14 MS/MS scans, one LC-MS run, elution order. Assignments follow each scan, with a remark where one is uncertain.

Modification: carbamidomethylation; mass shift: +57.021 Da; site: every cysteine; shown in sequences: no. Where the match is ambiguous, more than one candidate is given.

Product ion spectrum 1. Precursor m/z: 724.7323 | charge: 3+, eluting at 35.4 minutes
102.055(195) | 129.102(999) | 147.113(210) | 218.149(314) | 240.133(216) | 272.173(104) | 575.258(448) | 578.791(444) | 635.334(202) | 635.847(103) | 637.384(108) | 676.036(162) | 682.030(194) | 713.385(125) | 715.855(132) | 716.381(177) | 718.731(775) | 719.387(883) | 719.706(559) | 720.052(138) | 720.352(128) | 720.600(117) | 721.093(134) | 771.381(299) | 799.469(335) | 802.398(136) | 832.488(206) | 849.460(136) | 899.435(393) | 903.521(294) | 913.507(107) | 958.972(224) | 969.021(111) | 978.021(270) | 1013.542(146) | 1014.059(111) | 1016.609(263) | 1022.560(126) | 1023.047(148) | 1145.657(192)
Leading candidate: NDKPSTISLATAAIADKAVSAK
Chance of being right: 60%
Fragment ions: 129.102 = y1-H2O; 719.387 = b15-NH3^2+; 718.731 = precursor-H2O^3+; 218.149 = y2; 978.021 = b20^2+; 147.113 = y1; 1145.657 = y12; 1013.542 = b21^2+; 849.460 = b17^2+; 969.021 = b20-H2O^2+; 635.847 = b13^2+

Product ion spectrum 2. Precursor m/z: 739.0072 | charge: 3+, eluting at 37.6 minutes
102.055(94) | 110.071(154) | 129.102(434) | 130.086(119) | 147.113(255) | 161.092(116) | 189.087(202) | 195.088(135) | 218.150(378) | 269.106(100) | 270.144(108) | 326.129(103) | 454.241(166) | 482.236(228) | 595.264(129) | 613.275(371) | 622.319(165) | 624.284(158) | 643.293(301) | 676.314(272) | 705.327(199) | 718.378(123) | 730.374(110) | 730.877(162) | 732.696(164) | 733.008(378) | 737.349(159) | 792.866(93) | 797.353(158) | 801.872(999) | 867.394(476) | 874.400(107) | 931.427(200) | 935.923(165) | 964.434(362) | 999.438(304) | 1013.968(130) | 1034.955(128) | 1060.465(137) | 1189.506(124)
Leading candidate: TSVGHMPSTKEEGHDFQEAK
Chance of being right: 99%
Fragment ions: 801.872 = y14^2+; 867.394 = y15^2+; 129.102 = y1-H2O; 733.008 = precursor-H2O^3+; 218.150 = y2; 613.275 = b6; 964.434 = y17^2+; 999.438 = b18^2+; 643.293 = y17^3+; 676.314 = y18^3+; 147.113 = y1; 482.236 = b5; 189.087 = b2; 931.427 = y8; 705.327 = y19^3+; 454.241 = a5; 622.319 = y5; 935.923 = y16^2+; 737.349 = y6; 110.071 = imm(H); 1060.465 = y9; 195.088 = internal-GH; 1013.968 = y18^2+; 595.264 = y10^2+; 1034.955 = b19^2+; 1189.506 = y10; 130.086 = y1-NH3; 161.092 = a2; 270.144 = b3-H2O; 874.400 = y7; 326.129 = internal-GHM; 269.106 = internal-HM; 102.055 = imm(E); 792.866 = y14-H2O^2+

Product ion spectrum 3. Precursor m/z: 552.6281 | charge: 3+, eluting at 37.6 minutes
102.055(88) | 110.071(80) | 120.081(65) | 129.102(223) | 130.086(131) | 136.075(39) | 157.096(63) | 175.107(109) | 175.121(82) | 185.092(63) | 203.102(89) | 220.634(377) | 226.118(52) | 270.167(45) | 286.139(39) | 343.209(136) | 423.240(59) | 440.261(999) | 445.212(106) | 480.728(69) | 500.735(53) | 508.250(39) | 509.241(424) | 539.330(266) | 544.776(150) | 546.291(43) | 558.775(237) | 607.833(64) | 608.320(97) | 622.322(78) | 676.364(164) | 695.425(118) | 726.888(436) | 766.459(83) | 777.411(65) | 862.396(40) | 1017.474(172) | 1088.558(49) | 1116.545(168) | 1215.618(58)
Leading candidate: TTVFKTNPTTKSSDK as its M+1 isotope
Chance of being right: 30%
Other candidates: HSYATKSNQHRVVK as its M+1 isotope (15%)
Another sequence also explains some of the peaks.
Fragment ions (top candidate): 726.888 = y13^2+; 129.102 = y1-H2O; 130.086 = y1-NH3; 175.107 = a2; 203.102 = b2; 480.728 = y9-NH3^2+; 120.081 = imm(F); 777.411 = y14^2+; 185.092 = b2-H2O; 546.291 = b10^2+

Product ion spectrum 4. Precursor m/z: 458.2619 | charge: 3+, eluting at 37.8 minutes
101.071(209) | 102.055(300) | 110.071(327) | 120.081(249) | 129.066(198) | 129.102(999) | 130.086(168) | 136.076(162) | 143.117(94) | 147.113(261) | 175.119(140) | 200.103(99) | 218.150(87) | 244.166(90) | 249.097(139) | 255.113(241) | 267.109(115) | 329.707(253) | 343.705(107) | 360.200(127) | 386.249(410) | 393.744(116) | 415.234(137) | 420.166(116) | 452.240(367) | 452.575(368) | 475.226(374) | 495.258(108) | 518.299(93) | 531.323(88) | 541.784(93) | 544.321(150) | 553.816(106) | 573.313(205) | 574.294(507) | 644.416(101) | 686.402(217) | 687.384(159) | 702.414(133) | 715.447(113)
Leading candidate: CKKGVLIVN[+0.9840]NAR
Chance of being right: 98%
Fragment ions: 574.294 = y5; 475.226 = y4; 686.402 = b6; 573.313 = b5; 687.384 = y6; 175.119 = y1; 360.200 = y3; 343.705 = b6^2+

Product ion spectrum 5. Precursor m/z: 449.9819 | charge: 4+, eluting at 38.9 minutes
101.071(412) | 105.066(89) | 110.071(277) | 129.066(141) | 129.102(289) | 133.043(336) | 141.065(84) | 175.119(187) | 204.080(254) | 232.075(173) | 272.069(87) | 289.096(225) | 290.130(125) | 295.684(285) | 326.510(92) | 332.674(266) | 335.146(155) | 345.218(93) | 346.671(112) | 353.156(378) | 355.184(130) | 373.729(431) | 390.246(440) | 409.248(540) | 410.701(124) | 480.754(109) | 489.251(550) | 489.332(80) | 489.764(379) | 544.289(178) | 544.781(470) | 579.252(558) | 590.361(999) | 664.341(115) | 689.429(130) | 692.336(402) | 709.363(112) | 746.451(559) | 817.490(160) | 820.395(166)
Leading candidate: SQHPELQCAGVTVSKR
Chance of being right: 99%
Fragment ions: 590.361 = y5; 746.451 = y7; 579.252 = b5; 409.248 = y8^2+; 544.781 = y10-NH3^2+; 390.246 = y3; 373.729 = y7^2+; 101.071 = imm(Q); 692.336 = b6; 353.156 = b3; 133.043 = imm(C(cam)); 295.684 = y5^2+; 110.071 = imm(H); 204.080 = internal-CA-CO; 289.096 = internal-QC; 175.119 = y1; 544.289 = y10-H2O^2+; 232.075 = internal-CA; 820.395 = b7; 817.490 = y8; 335.146 = b3-H2O; 129.066 = internal-AG; 689.429 = y6; 290.130 = b5^2+; 410.701 = b7^2+; 664.341 = a6; 346.671 = b6^2+; 480.754 = y9-NH3^2+; 345.218 = y6^2+; 326.510 = y9^3+

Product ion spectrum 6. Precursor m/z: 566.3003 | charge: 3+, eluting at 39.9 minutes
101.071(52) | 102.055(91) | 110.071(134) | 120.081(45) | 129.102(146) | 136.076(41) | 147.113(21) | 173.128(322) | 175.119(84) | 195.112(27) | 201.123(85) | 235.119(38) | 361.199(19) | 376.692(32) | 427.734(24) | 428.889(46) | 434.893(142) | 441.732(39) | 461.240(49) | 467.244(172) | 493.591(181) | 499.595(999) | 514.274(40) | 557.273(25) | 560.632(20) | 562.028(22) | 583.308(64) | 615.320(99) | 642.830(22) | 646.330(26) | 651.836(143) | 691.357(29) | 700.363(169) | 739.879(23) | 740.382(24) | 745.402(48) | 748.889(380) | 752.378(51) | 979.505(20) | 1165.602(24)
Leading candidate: TVPPHSVQVHTTTHR
Chance of being right: 99%
Fragment ions: 499.595 = y13^3+; 748.889 = y13^2+; 173.128 = a2; 467.244 = y12^3+; 700.363 = y12^2+; 651.836 = y11^2+; 110.071 = imm(H); 615.320 = y5; 201.123 = b2; 175.119 = y1; 583.308 = y10^2+; 101.071 = imm(Q); 752.378 = y6; 514.274 = y4; 235.119 = internal-PH; 376.692 = y6^2+; 691.357 = y12-H2O^2+; 195.112 = internal-PP; 646.330 = internal-PPHSVQ; 740.382 = y13-NH3^2+; 1165.602 = y10; 739.879 = y13-H2O^2+; 979.505 = y8

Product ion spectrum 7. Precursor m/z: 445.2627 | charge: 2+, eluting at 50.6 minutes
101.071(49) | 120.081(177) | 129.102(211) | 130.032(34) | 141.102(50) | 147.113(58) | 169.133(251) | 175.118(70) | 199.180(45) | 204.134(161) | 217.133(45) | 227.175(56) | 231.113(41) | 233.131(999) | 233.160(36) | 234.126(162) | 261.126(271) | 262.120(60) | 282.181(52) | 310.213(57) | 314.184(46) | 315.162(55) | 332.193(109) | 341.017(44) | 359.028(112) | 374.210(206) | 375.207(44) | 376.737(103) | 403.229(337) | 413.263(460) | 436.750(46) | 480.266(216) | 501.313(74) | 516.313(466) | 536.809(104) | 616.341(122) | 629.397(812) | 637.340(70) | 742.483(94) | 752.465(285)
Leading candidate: M[+15.9949]IIIAQGK
Chance of being right: 99%
Fragment ions: 233.131 = a2; 629.397 = y6; 516.313 = y5; 413.263 = precursor-CH4SO^2+; 403.229 = y4; 261.126 = b2; 129.102 = y1-H2O; 374.210 = b3; 204.134 = y2; 332.193 = y3; 742.483 = y7; 147.113 = y1; 310.213 = b3-CH4SO; 227.175 = internal-II; 315.162 = y3-NH3; 101.071 = imm(Q); 314.184 = y3-H2O; 436.750 = precursor-NH3^2+; 199.180 = internal-II-CO

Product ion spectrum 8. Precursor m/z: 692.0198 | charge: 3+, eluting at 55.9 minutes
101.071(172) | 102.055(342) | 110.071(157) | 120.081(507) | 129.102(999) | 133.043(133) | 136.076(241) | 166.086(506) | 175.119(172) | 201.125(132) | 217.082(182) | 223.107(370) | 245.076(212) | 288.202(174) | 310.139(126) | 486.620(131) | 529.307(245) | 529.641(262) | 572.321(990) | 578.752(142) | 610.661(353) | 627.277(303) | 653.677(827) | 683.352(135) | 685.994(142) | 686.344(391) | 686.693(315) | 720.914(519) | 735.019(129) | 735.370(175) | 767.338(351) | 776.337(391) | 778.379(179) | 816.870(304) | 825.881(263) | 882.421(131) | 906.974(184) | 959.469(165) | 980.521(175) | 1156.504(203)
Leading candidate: unidentified

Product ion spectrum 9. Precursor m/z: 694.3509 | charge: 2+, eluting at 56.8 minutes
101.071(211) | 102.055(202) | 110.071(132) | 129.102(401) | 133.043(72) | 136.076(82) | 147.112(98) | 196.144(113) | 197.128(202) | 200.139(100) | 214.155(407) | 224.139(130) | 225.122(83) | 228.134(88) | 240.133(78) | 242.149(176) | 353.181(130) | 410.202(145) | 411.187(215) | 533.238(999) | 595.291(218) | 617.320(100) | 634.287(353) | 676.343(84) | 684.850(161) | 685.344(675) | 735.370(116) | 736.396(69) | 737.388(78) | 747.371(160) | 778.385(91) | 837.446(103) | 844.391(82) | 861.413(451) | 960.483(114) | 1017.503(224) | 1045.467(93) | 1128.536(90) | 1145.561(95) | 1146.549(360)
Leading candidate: QLQ[+0.9840]GVNLTPCEK
Chance of being right: 98%
Fragment ions: 533.238 = y4; 685.344 = precursor-H2O^2+; 861.413 = y7; 214.155 = a2; 129.102 = y1-H2O; 1146.549 = y10; 634.287 = y5; 1017.503 = y9; 411.187 = b4-NH3; 101.071 = a1; 102.055 = imm(E); 242.149 = b2; 747.371 = y6; 410.202 = b4-H2O; 224.139 = b2-H2O; 353.181 = b3-H2O; 960.483 = y8; 837.446 = b8-H2O; 200.139 = internal-NL-CO; 147.112 = y1; 1128.536 = y10-H2O; 228.134 = internal-NL; 225.122 = b2-NH3; 844.391 = y7-NH3; 737.388 = b7-NH3; 133.043 = imm(C(cam)); 736.396 = b7-H2O

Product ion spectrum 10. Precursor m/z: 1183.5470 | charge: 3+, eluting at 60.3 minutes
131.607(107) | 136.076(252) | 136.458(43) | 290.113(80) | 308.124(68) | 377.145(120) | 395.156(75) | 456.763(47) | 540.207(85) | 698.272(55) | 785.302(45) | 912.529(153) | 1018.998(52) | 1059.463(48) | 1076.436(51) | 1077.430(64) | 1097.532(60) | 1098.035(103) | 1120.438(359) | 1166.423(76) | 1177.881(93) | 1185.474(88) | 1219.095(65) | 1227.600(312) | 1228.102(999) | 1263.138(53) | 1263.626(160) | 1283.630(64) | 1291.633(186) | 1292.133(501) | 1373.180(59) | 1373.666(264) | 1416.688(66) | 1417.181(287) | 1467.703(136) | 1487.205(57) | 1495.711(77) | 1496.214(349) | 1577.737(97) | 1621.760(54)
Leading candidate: GSYSYGTSYGAPYGTTYETNSSINN[+0.9840]PPSRQTVK
Chance of being right: 40%
Other candidates: GSYSYGTSYGAPYGTTYETN[+0.9840]SSINNPPSRQTVK (20%); GSYSYGTSYGAPYGTTYETNSSIN[+0.9840]NPPSRQTVK (20%)
The site of the modification is ambiguous.
Fragment ions (top candidate): 1228.102 = y22^2+; 1292.133 = y24^2+; 1496.214 = y28^2+; 1417.181 = y26^2+; 1373.666 = y25^2+; 136.076 = imm(Y); 1263.626 = y23^2+; 912.529 = y8; 1467.703 = y27^2+; 377.145 = b4-H2O; 1098.035 = y20^2+; 1577.737 = y29^2+; 1177.881 = precursor-NH3^3+; 540.207 = b5-H2O; 290.113 = b3-H2O; 395.156 = b4; 308.124 = b3; 1219.095 = y22-H2O^2+; 1283.630 = y24-NH3^2+; 1077.430 = b11-H2O isotope; 1487.205 = y28-H2O^2+; 698.272 = b7-H2O; 1018.998 = y18^2+; 1076.436 = b11-H2O; 456.763 = y8^2+; 785.302 = b8-H2O

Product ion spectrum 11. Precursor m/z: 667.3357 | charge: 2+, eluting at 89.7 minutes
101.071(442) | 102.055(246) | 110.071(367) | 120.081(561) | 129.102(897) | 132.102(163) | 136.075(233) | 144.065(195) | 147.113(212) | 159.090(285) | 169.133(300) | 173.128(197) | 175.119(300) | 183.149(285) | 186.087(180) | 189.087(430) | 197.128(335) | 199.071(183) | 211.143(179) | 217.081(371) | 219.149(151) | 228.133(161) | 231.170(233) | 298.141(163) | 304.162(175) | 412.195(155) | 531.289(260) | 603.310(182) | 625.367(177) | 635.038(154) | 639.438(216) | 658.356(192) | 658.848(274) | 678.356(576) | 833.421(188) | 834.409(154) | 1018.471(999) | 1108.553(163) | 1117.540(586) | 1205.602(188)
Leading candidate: VFDGELQEGQVL
Chance of being right: 55%
Fragment ions: 120.081 = imm(F); 101.071 = imm(Q); 102.055 = imm(E); 231.170 = y2; 132.102 = y1; 219.149 = a2

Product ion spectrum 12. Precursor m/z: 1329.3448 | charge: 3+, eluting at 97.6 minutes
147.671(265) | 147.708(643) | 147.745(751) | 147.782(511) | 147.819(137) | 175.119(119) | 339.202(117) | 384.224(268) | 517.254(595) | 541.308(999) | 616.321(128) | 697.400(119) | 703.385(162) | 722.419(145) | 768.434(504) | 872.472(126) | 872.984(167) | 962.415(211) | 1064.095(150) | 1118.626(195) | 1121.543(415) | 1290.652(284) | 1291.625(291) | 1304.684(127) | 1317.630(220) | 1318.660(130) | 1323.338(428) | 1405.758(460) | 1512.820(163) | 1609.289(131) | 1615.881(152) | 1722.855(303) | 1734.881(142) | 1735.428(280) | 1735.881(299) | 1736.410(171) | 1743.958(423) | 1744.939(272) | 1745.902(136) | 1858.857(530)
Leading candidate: GIRVN[+0.9840]GVAPGPVWTPIQPASKPAEMIQNLGCEVPMNR as its M+1 isotope
Chance of being right: 90%
Fragment ions: 541.308 = b5; 517.254 = y4; 1858.857 = y16; 768.434 = b8; 1405.758 = b14; 1323.338 = precursor-NH3^3+; 1743.958 = b17; 1121.543 = y20^2+; 1722.855 = y32^2+; 1290.652 = y23^2+; 384.224 = internal-PASK; 962.415 = y8; 1118.626 = b12; 703.385 = b14^2+; 1615.881 = b16; 1064.095 = b21^2+; 1734.881 = b33^2+; 1609.289 = y29^2+; 616.321 = y5; 872.472 = b17^2+; 697.400 = b7; 175.119 = y1; 339.202 = internal-PIQ

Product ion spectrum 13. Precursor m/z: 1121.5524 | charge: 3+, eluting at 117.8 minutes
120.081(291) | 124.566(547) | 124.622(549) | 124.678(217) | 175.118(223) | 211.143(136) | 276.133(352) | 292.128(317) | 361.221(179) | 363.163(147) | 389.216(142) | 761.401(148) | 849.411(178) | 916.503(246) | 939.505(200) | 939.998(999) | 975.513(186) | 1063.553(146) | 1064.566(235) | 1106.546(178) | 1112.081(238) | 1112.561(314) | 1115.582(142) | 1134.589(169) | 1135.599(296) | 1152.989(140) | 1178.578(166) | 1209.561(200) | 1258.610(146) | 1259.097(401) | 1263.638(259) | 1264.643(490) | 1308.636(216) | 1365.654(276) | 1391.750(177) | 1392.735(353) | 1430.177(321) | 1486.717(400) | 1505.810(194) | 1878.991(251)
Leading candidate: none found

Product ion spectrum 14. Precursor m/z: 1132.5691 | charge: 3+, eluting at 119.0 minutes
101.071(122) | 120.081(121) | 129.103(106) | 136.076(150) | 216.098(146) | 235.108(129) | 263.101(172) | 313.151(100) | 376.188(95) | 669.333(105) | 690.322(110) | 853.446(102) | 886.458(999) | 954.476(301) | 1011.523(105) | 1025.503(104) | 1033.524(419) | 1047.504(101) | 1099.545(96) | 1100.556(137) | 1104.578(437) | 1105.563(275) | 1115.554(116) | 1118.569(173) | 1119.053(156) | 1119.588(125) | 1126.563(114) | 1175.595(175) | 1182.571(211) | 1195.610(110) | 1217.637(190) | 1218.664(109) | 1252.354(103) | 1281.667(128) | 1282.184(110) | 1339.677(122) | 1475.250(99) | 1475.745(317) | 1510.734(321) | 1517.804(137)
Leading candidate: NFLAGSQDHVISQIPSQVQELAFPGSAQAVEK
Chance of being right: 40%
Fragment ions: 886.458 = y9; 1104.578 = y11; 1033.524 = y10; 1510.734 = b14; 1475.745 = b28^2+; 1182.571 = b11; 1217.637 = y12; 216.098 = internal-SQ; 101.071 = imm(Q); 1339.677 = y25^2+; 120.081 = imm(F); 1126.563 = precursor-H2O^3+; 1282.184 = y24^2+; 690.322 = b13-H2O^2+; 129.103 = y1-H2O; 1025.503 = b19^2+

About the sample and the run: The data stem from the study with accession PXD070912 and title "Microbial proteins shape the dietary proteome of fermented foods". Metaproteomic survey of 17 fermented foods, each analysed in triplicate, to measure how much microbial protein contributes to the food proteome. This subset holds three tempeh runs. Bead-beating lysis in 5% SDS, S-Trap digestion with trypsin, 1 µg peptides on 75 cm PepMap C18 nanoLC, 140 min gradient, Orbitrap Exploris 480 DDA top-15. Proteins were proteolysed with trypsin. For these measurements the instrument was Orbitrap Exploris 480 and fragmentation was done by HCD.